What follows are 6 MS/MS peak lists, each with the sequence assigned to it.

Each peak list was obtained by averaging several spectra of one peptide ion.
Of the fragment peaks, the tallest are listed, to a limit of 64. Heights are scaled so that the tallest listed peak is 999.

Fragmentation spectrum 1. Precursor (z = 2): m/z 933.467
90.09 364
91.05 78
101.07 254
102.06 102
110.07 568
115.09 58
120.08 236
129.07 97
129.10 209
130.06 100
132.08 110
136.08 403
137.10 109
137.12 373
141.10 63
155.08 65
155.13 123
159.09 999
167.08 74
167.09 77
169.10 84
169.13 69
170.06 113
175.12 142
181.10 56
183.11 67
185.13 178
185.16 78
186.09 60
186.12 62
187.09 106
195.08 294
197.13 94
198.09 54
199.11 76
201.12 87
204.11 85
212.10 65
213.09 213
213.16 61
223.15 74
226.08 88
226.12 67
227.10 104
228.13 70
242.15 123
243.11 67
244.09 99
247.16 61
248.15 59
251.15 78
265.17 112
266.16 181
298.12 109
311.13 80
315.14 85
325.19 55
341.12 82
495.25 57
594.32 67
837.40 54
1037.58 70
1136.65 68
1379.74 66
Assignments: 155.13 is y1 +K[Label:13C(6)15N(2)] | 1037.58 is y8 | 1136.65 is y9 +V | 1379.74 is y11 +NE | 137.12 is y1-18 | 265.17 is y2-18 | 266.16 is y2-17 | 341.12 is b3-18 | 495.25 is internal NVR[Label:13C(6)15N(4)]D | 101.07 is imm Q | 102.06 is imm E | 120.08 is imm F | 159.09 is imm W
Putative IDs:
#1 GDWQNEVNVR[Label:13C(6)15N(4)]DFIQK[Label:13C(6)15N(2)] [90%]
Mods: a heavy SILAC label on R10 and a heavy SILAC label on K15
Molecular formula: C69[13C]12H122N18[15N]6O26
Source protein: Formate acetyltransferase 1 (pflB, P09373)

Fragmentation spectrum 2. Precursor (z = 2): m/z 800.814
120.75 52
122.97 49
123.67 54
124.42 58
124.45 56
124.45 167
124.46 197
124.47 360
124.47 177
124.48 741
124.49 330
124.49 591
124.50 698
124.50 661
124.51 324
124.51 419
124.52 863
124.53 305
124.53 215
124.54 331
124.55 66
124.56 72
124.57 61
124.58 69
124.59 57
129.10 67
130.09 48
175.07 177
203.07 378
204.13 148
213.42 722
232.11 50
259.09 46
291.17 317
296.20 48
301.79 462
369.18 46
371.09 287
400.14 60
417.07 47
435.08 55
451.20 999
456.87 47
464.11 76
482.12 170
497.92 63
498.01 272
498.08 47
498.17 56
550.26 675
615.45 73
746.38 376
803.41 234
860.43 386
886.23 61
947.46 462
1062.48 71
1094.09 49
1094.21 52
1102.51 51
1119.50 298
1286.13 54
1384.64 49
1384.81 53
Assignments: 204.13 is y2 +GK | 291.17 is y3 +S | 451.20 is y4 +C[Carbamidomethyl] | 550.26 is y5 +V | 746.38 is y7 +PV | 803.41 is y8 +G | 860.43 is y9 +G | 947.46 is y10 +S | 1062.48 is y11 +D | 1119.50 is y12 +G | 203.07 is b2 +DS | 482.12 is b4 +C[Trioxidation]Q | 129.10 is y1-18 | 130.09 is y1-17 | 464.11 is b4-18 | 175.07 is a2 | 296.20 is internal PVV
Putative IDs:
#1 DSC[Trioxidation]QGDSGGPVVC[Carbamidomethyl]SGK [99%]
Mods: trioxidation on C3 and carbamidomethylation on C13
Molecular formula: C59H97N19O29S2

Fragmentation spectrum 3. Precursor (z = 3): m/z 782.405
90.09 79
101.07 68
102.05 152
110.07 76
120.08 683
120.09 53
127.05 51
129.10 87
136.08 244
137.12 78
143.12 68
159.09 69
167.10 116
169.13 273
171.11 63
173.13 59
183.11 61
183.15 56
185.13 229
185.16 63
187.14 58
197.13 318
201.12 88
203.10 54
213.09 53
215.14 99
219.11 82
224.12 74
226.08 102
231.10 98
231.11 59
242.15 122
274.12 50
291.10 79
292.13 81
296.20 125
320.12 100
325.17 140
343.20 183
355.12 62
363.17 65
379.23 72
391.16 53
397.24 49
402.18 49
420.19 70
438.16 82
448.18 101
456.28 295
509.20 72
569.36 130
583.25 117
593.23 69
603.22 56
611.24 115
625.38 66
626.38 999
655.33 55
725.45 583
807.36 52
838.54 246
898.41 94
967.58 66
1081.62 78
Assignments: 185.13 is y1 +R[Label:13C(6)15N(4)] | 242.15 is y2 +G | 343.20 is y3 +T | 456.28 is y4 +I | 569.36 is y5 +I | 626.38 is y6 +G | 725.45 is y7 +V | 838.54 is y8 +L | 967.58 is y9 +E | 1081.62 is y10 +N | 593.23 is b6-17 | 143.12 is internal GI-28 | 169.13 is internal PV-28 | 171.11 is internal GI | 173.13 is internal VT-28 | 183.11 is internal VT-18 | 187.14 is internal IT-28 | 197.13 is internal PV | 201.12 is internal VT | 203.10 is internal TE-28 | 213.09 is internal TE-18 | 215.14 is internal IT | 219.11 is internal FA | 231.10 is internal TE | 292.13 is internal AGY | 296.20 is internal PVV | 397.24 is internal PVVT | 655.33 is internal PVVTEE | 102.05 is imm E | 120.08 is imm F | 136.08 is imm Y
Putative IDs:
#1 NGFAGYPVVTEENELVGIITGR[Label:13C(6)15N(4)] [90%]
Mods: a heavy SILAC label on R22
Molecular formula: C98[13C]6H163N23[15N]4O34
Source protein: Inosine-5'-monophosphate dehydrogenase (guaB, P0ADG7)

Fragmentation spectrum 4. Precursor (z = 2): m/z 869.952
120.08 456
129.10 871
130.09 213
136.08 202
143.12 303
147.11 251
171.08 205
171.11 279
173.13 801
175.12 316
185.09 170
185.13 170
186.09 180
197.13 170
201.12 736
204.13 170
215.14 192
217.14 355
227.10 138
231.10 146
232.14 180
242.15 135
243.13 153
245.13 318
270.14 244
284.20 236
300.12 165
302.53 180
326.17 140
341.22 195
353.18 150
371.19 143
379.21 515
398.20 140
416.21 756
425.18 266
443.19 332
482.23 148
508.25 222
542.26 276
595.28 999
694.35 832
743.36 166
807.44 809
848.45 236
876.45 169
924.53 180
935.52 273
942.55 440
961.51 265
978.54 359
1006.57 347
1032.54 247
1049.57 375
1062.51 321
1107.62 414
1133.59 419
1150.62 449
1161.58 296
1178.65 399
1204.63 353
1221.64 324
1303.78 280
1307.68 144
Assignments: 175.12 is y1 +R | 232.14 is y2 +G | 379.21 is y3 +F | 508.25 is y4 +E | 595.28 is y5 +S | 694.35 is y6 +V | 807.44 is y7 +I | 935.52 is y8 +K | 1006.57 is y9 +A | 1107.62 is y10 +T | 1178.65 is y11 +A | 1307.68 is y12 +E | 201.12 is b2 +SL | 270.14 is b3-18 | 173.13 is a2 | 120.08 is imm F
Putative IDs:
#1 SLST[Carbamyl]EATAKIVSEFGR [99%]
Mods: carbamylation on T4
Molecular formula: C74H123N21O27
Source protein: Small ribosomal subunit protein uS15 (rpsO, P0ADZ4)

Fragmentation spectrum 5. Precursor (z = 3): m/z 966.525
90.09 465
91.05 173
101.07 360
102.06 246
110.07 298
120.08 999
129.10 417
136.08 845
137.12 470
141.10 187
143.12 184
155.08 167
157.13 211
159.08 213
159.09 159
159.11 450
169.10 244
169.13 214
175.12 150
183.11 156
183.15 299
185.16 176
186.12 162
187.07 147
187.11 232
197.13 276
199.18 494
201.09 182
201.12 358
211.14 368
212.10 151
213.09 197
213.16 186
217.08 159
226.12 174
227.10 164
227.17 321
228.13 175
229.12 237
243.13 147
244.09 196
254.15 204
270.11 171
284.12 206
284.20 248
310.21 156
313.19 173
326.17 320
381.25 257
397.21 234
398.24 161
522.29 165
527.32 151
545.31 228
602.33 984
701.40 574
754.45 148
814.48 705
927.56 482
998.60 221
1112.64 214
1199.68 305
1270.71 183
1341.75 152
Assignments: 398.24 is y3 +NVR[Label:13C(6)15N(4)] | 545.31 is y4 +F | 602.33 is y5 +G | 701.40 is y6 +V | 814.48 is y7 +L | 927.56 is y8 +I | 998.60 is y9 +A | 1112.64 is y10 +N | 1199.68 is y11 +S | 1270.71 is y12 +A | 1341.75 is y13 +A | 227.17 is b2 +II | 284.20 is b3 +G | 527.32 is b6 +SGV | 754.45 is b9 +GGI | 199.18 is a2 | 228.13 is internal GGI | 102.06 is imm E | 120.08 is imm F
Putative IDs:
#1 IIGSGVGGITETDATLAAASNAILVGFNVR[Label:13C(6)15N(4)] [99%]
Mods: a heavy SILAC label on R30
Molecular formula: C120[13C]6H211N31[15N]4O42
Source protein: Translation initiation factor IF-2 (infB, P0A705)

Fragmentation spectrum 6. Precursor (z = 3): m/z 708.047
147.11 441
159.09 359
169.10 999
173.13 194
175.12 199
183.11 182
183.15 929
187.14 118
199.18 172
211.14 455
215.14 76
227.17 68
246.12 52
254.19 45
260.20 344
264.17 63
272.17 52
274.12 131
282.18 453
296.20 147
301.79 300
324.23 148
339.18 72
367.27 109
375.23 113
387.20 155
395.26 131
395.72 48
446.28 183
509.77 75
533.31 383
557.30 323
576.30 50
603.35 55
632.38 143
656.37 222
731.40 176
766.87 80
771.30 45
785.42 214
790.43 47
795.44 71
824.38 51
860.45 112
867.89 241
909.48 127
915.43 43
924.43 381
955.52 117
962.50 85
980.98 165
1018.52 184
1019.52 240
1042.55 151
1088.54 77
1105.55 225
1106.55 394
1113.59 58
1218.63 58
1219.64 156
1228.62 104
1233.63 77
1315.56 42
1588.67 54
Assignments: 175.12 is y1 +R | 375.23 is y3 +SL | 603.35 is y5 +LD | 731.40 is y7 +GA | 860.45 is y8 +E | 1018.52 is y10 +GT | 1105.55 is y11 +S | 1218.63 is y12 +L | 227.17 is b2 +LL | 656.37 is y6-18 | 199.18 is a2
Putative IDs:
#1 LLAAVRVT[Phospho]LSGTEGALDSLR [90%]
Mods: phosphorylation on T8
Molecular formula: C88H157N26O32P
Source protein: PanD regulatory factor (panZ, P37613)

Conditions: The sample was sourced from Escherichia coli. MS/MS fragmentation: HCD.